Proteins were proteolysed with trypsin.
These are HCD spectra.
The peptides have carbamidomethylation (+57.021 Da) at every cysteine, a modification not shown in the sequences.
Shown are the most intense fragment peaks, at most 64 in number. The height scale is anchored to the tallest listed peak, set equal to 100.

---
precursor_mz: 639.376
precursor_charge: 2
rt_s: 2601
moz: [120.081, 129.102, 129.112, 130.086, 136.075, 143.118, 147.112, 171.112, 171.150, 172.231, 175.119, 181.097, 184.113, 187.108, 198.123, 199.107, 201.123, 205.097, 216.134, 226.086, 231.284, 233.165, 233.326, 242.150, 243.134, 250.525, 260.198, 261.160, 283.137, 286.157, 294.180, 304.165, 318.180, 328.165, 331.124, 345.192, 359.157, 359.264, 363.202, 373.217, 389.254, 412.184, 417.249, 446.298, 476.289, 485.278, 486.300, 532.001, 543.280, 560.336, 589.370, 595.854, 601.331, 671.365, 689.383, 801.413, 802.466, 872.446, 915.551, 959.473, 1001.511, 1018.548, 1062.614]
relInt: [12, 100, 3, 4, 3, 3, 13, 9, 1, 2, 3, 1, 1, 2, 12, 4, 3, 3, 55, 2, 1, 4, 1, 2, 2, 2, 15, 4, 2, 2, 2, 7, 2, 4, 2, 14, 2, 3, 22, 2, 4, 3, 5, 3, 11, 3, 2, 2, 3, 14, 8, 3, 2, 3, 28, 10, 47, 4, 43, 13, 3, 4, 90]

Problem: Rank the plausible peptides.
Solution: SKFLLENSVLK
Conf.: 99%
Alternatives: none

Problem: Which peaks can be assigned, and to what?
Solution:
147.112  y1
260.198  y2
359.264  y3
446.298  y4
560.336  y5
689.383  y6
345.192  y6++
802.466  y7
915.551  y8
1062.614  y9
595.854  y10++
216.134  b2
363.202  b3
476.289  b4
589.370  b5
1018.548  b9
129.102  y1-H2O
130.086  y1-NH3
671.365  y6-H2O
198.123  b2-H2O
199.107  b2-NH3
1001.511  b9-NH3
187.108  internal SV
233.165  internal FL-CO
243.134  internal LE
261.160  internal FL
331.124  internal ENS
389.254  internal KFL
120.081  Imm-F
Likely also present: FGLSAAEDITPR (2+), giving y1 175.119, b2 205.097, b3 318.180, y3 373.217, y4 486.300, y5 601.331, y7 801.413, y8 872.446, y9 959.473